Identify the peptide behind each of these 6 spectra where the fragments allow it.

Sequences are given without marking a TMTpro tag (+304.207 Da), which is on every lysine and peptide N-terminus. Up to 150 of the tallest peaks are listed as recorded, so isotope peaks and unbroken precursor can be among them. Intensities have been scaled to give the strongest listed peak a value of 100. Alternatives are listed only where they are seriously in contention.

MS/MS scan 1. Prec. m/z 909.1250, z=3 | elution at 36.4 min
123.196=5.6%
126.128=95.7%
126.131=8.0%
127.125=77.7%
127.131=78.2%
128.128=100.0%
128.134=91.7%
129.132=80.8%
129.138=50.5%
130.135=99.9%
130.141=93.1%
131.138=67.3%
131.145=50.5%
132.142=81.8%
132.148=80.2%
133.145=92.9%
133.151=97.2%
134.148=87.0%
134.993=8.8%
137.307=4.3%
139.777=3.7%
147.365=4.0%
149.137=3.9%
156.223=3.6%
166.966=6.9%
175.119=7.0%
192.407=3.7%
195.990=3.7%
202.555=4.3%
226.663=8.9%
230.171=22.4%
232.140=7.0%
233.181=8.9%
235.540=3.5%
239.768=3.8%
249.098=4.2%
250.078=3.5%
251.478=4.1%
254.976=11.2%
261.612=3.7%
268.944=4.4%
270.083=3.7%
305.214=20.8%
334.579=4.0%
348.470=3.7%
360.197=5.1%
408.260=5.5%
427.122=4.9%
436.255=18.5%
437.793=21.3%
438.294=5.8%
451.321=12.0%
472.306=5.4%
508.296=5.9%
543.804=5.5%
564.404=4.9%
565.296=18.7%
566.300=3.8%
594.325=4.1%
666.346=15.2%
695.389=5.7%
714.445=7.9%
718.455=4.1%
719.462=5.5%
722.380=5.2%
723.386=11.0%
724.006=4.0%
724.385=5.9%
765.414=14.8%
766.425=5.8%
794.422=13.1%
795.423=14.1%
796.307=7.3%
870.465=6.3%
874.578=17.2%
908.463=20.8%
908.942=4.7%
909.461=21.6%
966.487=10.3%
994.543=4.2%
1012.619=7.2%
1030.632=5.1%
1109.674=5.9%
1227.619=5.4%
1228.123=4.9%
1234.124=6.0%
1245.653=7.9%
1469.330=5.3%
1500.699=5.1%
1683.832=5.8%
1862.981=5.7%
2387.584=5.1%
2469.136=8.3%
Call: unknown

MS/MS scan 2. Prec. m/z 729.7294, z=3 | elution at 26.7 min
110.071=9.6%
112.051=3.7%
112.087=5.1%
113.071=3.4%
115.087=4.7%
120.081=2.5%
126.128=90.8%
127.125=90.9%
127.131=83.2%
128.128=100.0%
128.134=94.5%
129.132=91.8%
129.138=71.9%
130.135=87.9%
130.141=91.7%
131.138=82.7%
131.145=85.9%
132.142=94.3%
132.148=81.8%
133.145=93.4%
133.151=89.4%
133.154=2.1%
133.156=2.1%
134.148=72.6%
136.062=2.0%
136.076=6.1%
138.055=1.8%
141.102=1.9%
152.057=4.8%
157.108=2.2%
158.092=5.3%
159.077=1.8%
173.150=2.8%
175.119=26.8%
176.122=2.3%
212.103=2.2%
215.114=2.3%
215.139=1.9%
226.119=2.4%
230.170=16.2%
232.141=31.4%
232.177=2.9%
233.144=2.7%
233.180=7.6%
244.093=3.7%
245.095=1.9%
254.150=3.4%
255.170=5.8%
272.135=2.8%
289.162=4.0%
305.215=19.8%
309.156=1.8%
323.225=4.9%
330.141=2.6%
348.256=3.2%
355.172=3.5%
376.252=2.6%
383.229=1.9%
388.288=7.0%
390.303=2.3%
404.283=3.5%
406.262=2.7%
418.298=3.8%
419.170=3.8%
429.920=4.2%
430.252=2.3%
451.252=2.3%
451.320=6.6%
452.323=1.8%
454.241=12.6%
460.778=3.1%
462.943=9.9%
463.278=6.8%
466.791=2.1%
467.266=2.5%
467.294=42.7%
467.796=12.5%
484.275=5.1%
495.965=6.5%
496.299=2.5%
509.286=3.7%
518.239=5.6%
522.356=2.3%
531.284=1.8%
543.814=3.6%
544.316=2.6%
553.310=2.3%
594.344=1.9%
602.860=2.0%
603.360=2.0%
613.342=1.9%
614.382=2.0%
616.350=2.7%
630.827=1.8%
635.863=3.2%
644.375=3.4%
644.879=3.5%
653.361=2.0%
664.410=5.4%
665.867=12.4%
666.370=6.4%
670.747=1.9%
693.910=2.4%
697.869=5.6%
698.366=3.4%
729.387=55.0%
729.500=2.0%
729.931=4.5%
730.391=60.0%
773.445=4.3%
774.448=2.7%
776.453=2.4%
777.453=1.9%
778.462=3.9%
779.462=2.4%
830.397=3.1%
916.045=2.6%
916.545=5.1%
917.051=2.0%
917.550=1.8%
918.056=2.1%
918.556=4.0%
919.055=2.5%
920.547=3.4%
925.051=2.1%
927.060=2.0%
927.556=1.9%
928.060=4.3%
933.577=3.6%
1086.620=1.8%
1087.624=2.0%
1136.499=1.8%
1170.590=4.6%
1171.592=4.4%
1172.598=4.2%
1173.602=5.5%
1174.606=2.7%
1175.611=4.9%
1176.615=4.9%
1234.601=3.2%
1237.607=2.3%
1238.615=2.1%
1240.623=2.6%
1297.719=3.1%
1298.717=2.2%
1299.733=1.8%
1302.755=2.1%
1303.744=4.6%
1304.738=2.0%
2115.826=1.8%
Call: none found

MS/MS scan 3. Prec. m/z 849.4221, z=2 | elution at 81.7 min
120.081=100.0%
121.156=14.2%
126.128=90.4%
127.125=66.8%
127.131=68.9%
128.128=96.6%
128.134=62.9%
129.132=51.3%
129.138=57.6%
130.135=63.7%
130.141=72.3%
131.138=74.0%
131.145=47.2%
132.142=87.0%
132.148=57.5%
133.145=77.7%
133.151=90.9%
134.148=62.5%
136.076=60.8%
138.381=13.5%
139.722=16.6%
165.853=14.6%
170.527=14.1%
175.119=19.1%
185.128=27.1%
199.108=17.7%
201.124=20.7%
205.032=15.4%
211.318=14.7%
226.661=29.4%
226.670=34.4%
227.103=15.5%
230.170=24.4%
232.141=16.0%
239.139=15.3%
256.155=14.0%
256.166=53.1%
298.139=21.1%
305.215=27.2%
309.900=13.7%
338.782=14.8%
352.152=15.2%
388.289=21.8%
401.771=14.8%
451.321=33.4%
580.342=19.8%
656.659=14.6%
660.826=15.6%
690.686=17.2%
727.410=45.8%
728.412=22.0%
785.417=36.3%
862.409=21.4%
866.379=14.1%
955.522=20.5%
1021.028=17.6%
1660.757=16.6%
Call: not identified

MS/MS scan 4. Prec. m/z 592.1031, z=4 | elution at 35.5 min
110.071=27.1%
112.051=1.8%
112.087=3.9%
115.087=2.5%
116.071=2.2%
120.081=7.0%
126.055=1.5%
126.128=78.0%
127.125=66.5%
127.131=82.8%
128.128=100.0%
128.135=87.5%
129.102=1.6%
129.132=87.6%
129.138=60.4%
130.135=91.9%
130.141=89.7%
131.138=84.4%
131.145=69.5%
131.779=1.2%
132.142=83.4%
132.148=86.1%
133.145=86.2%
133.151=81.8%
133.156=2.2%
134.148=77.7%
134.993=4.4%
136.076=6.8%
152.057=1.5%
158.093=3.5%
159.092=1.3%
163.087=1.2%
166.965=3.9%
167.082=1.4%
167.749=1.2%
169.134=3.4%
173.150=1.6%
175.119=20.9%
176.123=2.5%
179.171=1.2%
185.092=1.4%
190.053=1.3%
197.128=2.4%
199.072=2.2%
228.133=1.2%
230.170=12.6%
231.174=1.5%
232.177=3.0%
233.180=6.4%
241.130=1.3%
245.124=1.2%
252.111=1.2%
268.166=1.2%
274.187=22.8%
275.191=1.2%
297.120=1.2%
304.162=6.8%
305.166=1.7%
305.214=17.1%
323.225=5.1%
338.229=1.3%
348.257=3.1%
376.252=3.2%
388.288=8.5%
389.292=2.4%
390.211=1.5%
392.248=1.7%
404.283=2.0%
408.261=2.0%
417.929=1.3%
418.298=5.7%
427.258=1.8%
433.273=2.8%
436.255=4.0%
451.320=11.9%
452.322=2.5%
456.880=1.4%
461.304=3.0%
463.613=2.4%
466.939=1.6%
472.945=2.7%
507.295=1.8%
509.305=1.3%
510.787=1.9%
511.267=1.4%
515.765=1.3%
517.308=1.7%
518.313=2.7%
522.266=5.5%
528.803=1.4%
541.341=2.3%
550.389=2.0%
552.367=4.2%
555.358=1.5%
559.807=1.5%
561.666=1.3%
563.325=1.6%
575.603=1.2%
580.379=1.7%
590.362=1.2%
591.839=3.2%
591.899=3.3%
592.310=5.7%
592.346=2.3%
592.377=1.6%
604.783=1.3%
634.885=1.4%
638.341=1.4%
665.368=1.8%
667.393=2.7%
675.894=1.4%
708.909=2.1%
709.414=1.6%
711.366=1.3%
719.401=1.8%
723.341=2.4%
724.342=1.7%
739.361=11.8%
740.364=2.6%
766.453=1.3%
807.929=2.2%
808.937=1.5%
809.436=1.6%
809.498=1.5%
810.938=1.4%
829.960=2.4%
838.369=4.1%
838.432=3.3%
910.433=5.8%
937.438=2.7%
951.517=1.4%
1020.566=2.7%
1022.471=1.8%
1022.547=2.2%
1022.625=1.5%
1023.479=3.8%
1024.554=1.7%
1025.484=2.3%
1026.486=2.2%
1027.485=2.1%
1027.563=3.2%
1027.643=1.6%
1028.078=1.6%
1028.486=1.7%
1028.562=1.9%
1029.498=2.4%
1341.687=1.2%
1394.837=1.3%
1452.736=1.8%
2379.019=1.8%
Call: IRETTDFKVDTK, fairly confident
Mods: only the fixed ones
Formula: C87[13C]21H180N20[15N]6O31
Theoretical neutral mass: 2364.3834 Da
Share of listed intensity explained: 79%
Assignments: 451.320 y1, 552.367 y2, 667.393 y3, 418.298 b1, 1020.566 b6, 510.787 b6++, 112.087 Imm-R-NH3, 120.081 Imm-F, 305.214 cleaved tag, 126.128 reporter, 127.125 reporter, 127.131 reporter, 128.128 reporter, 128.135 reporter, 129.132 reporter, 129.138 reporter, 130.135 reporter, 130.141 reporter, 131.138 reporter, 131.145 reporter, 132.142 reporter, 132.148 reporter, 133.145 reporter, 133.151 reporter, 133.156 reporter, 134.148 reporter, 452.322 y1 13C

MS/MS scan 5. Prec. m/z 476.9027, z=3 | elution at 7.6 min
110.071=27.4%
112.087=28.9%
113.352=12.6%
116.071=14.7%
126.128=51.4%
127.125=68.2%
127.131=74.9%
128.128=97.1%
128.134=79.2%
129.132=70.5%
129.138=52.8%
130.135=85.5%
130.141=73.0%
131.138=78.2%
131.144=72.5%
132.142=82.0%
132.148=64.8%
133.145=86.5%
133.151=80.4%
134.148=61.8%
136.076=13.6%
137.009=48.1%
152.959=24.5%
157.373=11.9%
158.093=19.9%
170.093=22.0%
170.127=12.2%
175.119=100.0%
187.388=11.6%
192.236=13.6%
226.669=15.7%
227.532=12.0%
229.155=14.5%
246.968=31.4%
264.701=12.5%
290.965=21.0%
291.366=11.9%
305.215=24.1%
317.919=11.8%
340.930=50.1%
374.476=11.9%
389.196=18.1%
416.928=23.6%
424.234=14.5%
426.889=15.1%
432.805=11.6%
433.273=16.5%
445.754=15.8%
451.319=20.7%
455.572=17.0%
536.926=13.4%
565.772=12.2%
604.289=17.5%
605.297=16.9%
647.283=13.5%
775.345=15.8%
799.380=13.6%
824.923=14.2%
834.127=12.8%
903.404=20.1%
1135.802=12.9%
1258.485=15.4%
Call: unknown

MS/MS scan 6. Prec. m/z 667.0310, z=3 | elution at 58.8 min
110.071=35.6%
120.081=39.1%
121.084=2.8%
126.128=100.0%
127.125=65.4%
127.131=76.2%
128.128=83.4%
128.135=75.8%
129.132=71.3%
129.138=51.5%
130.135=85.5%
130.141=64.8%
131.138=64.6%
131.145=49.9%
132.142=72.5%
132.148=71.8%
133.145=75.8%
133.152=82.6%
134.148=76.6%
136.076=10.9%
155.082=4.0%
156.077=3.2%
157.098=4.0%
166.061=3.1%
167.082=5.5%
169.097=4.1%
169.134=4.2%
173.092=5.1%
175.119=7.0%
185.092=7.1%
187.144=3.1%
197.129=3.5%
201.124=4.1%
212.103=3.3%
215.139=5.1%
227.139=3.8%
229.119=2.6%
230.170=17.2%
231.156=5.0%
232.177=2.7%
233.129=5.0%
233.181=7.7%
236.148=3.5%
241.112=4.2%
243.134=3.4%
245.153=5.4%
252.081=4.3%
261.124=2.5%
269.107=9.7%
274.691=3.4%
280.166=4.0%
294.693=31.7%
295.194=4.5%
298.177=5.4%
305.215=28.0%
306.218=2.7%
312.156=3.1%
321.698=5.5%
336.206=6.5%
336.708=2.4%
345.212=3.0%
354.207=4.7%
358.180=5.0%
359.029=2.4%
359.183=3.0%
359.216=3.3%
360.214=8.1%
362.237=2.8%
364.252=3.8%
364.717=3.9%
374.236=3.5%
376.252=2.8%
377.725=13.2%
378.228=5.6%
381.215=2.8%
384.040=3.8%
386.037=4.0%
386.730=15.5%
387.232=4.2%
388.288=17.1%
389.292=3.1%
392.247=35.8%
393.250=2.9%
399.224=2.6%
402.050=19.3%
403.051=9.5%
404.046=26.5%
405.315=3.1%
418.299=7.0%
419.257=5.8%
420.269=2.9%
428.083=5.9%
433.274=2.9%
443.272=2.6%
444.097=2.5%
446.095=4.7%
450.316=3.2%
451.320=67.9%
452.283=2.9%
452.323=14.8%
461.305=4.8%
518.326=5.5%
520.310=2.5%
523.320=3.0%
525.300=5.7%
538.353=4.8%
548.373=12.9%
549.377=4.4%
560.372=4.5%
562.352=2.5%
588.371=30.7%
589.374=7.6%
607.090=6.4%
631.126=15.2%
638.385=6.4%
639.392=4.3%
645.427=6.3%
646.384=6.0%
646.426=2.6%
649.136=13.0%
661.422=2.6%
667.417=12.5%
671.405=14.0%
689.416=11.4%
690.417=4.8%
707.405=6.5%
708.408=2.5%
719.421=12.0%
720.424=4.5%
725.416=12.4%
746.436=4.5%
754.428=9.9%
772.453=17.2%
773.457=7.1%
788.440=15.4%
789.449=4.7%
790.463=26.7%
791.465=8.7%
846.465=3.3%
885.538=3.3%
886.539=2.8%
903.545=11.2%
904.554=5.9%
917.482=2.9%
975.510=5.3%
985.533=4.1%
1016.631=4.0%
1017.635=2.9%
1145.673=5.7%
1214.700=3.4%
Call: unassigned

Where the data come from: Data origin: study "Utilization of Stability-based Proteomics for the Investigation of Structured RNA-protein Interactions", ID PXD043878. In terms of species, the sample is from Homo sapiens. Sample conditions: strain: LNCaP; material: nuclear lysate. Digestion protease: trypsin. MS instrument: Orbitrap Exploris 480 | fragmentation: HCD.